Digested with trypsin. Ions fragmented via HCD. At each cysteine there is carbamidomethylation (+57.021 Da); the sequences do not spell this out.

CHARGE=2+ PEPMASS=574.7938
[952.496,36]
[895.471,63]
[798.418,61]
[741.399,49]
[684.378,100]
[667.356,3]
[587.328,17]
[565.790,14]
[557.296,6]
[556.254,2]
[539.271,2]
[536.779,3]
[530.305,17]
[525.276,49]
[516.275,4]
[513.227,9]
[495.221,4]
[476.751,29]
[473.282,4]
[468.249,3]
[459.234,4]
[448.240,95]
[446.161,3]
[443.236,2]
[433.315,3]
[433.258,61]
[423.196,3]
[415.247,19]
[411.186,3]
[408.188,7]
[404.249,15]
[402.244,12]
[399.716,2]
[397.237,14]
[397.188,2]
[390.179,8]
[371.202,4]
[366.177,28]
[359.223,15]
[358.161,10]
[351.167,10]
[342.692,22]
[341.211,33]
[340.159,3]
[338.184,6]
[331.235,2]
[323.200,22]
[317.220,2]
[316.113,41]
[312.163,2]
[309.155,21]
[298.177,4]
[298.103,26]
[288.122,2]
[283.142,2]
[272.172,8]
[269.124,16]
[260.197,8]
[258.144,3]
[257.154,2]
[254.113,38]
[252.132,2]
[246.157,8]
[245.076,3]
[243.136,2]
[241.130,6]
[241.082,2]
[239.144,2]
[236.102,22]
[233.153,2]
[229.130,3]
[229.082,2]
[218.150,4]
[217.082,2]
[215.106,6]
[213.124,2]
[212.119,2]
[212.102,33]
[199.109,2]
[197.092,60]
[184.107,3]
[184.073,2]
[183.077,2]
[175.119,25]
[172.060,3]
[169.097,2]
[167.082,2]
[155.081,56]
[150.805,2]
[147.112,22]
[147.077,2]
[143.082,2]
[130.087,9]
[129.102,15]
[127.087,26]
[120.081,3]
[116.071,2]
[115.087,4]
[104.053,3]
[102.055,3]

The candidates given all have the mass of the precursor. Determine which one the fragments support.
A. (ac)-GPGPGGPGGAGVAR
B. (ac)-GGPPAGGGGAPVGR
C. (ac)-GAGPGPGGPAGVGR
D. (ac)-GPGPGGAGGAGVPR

A fits best.

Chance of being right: 99%
Fragment ions: 127.087: int. PG-28; 155.081: int. PG; 169.097: a2; 175.119: y1; 197.092: b2; 212.102: int. GPG; 229.130: y2-17; 236.102: b3-18; 246.157: y2; 252.132: int. PGP; 254.113: b3; 269.124: int. GPGG; 283.142: int. PGGA; 309.155: int. PGPG; 340.159: int. PGGAG; 342.692: y8(2+); 351.167: b4; 366.177: int. PGPGG; 371.202: y9(2+); 390.179: b5-18; 399.716: y10(2+); 402.244: y4; 408.188: b5; 423.196: int. PGGPGG; 448.240: y11(2+); 473.282: y5; 476.751: y12(2+); 525.276: y13(2+); 530.305: y6; 565.790: prec-18(2+); 587.328: y7; 667.356: y8-17; 684.378: y8; 741.399: y9; 798.418: y10; 895.471: y11; 952.496: y12